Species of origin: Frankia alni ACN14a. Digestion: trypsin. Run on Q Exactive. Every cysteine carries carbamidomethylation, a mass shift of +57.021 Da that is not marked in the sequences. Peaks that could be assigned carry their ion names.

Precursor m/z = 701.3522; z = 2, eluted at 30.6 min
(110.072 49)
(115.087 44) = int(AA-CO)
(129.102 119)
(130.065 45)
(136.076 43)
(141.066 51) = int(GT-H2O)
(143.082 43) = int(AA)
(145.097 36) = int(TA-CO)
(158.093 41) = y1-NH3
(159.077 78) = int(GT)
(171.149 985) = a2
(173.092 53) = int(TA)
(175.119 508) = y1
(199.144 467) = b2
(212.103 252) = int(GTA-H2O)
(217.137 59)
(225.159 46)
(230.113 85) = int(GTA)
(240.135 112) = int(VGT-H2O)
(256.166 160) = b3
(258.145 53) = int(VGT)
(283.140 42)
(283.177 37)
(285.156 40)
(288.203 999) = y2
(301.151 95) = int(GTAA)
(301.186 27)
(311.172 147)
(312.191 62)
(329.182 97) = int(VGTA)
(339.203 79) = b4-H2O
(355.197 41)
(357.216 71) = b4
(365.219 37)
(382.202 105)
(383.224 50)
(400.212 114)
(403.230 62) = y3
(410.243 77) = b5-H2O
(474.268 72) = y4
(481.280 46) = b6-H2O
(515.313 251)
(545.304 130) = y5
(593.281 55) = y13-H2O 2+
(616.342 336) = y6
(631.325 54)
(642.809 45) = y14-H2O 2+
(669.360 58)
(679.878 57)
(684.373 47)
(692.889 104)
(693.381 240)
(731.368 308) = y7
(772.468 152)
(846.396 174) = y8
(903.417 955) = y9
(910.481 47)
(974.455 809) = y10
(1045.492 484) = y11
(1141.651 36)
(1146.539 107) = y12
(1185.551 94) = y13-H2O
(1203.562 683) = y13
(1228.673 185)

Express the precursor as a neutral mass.
It is 1400.690 Da, since (m/z − 1.00728) × 2 gives that value.

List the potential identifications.
VVGTAAGDDAAADLR
Estimated confidence: 99%

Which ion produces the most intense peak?
m/z 288.203 is labelled y2, which refers to the last 2 residues (LR), charge 1+.

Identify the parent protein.
non-specific serine/threonine protein kinase (FRAAL6867, Q0RAQ0), residues 244 to 258.

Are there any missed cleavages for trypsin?
Zero missed sites.